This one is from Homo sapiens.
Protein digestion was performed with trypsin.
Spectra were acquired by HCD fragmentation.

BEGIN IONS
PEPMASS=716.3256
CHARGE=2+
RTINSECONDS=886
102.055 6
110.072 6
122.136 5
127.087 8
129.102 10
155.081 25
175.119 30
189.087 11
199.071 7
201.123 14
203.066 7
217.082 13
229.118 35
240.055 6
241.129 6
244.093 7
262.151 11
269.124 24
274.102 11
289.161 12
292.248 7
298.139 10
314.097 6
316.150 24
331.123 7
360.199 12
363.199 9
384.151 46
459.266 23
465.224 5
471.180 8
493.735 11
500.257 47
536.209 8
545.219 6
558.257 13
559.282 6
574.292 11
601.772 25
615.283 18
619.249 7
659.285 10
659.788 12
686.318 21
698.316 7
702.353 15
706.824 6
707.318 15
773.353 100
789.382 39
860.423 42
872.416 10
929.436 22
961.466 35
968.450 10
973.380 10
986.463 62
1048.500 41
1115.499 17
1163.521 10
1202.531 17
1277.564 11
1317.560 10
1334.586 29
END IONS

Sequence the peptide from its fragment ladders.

The precursor sits at m/z 716.3256 with charge 2+, so the neutral mass is 1430.637 Da.

y ions in order from the C-terminus, measured from water plus a proton (19.018):
y1 175.119: +156.101 = R
y2 289.161: +114.042 = N
y3 360.199: +71.038 = A
y4 459.266: +99.067 = V
y5 574.292: +115.026 = D
y6 702.353: +128.061 = Q
y7 789.382: +87.029 = S
y8 860.423: +71.041 = A
y9 961.466: +101.043 = T
y10 1048.500: +87.034 = S
y11 1163.521: +115.021 = D
y12 1277.564: +114.043 = N
y13 1334.586: +57.022 = G
Beyond the last y ion, up to the whole peptide (MH+): 97.06 = P

Reading from the N-terminal end, the b series starts at a proton (1.007):
b2 155.081: +154.074 = possibly G + P (order not shown)
b3 269.124: +114.043 = N
b4 384.151: +115.027 = D
b5 471.180: +87.029 = S
b? 973.380: +502.200 = residues not identified by this step

The peptide that matches is PGNDSTASQDVANR, with a calculated mass of 1430.639 Da.

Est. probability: 99%
Peak identities: 175.119 [y_1] | 289.161 [y_2] | 360.199 [y_3] | 459.266 [y_4] | 574.292 [y_5] | 702.353 [y_6] | 789.382 [y_7] | 860.423 [y_8] | 961.466 [y_9] | 1048.500 [y_10] | 1163.521 [y_11] | 1277.564 [y_12] | 1334.586 [y_13] | 155.081 [b_2] | 269.124 [b_3] | 384.151 [b_4] | 471.180 [b_5] | 973.380 [b_10] | 1317.560 [y_13-NH3] | 659.285 [y_13-NH3 2+] | 127.087 [a_2] | 241.129 [a_3] | 707.318 [precursor-H2O 2+] | 189.087 [int(ST)] | 203.066 [int(DS)] | 244.093 [int(QD)] | 331.123 [int(SQD)] | 659.788 [y_13-NH3 2+ 13C]